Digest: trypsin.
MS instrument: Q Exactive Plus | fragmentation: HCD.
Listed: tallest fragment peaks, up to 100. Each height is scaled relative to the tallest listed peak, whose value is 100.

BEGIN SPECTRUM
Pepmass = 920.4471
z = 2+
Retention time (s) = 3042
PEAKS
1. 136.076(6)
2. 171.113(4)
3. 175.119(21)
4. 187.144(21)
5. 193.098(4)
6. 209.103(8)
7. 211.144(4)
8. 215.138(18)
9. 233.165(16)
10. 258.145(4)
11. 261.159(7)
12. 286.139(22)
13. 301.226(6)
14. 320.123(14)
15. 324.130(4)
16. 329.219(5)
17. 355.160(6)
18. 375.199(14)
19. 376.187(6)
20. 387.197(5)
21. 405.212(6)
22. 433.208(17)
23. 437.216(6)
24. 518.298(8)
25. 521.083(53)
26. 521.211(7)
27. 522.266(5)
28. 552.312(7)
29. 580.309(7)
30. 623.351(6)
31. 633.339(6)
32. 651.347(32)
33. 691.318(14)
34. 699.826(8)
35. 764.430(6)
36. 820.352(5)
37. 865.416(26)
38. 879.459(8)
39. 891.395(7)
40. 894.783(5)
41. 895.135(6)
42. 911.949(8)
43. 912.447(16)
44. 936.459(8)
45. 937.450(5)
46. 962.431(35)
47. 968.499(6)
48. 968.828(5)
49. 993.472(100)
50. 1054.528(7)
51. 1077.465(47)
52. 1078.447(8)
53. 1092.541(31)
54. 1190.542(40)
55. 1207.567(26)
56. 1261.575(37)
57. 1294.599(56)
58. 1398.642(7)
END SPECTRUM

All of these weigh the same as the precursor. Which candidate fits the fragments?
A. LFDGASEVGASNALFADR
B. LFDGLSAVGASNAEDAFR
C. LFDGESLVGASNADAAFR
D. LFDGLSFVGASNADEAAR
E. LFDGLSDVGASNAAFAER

Option E: LFDGLSDVGASNAAFAER. Count the b and y ions that match: 4 for A, 6 for B, 4 for C, 7 for D and 12 for E.

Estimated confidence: 0.99
Fragment ions: 171.113: internal GL | 175.119: y1 | 233.165: a2 | 258.145: internal GLS | 261.159: b2 | 286.139: internal DGL | 320.123: internal FDG | 375.199: y3 | 376.187: b3 | 405.212: a4 | 433.208: b4 | 522.266: y4 | 865.416: y8 | 936.459: y9 | 993.472: y10 | 1092.541: y11 | 1190.542: y12-NH3 | 1207.567: y12 | 1294.599: y13